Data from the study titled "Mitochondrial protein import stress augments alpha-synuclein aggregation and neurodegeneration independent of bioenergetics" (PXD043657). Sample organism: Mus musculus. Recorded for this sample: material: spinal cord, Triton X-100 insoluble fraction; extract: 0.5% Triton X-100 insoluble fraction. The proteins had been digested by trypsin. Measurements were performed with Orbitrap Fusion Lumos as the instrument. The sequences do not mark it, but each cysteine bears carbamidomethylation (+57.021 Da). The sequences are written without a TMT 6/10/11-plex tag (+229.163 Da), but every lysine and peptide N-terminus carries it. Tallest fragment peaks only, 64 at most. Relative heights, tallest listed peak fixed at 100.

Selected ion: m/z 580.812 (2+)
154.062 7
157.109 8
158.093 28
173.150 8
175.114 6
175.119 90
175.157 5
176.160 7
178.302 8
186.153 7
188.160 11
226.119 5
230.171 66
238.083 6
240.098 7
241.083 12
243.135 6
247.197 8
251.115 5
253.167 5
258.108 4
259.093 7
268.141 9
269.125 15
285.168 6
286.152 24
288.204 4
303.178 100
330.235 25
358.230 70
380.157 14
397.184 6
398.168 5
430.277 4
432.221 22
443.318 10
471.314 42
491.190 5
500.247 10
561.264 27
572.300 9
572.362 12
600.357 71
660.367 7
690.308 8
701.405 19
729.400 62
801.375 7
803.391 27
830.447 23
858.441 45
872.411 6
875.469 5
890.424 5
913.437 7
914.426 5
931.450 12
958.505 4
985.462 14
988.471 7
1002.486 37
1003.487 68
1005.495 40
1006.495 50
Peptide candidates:
#1 QLEEEQR - near certain, 99%
Modifications: only the fixed ones
Monoisotopic mass: 1159.6036 Da
Share of listed intensity explained: 66%
Bonds covered: 6 of 6
Observed mass: 1159.609 Da
Identified fragments:
y1	175.119
y2	303.178
y3	432.221
y4	561.264
y5	690.308
y6	803.391
b1	358.230
b2	471.314
b3	600.357
b4	729.400
b5	858.441
y1-H2O	157.109
y1-NH3	158.093
y2-H2O	285.168
y2-NH3	286.152
a1	330.235
a2	443.318
a3	572.362
a4	701.405
a5	830.447
parent-NH3++	572.300
internal-EQ-H2O	240.098
internal-EE-H2O	241.083
internal-LE	243.135
internal-EQ	258.108
internal-EE	259.093
intact tag	230.171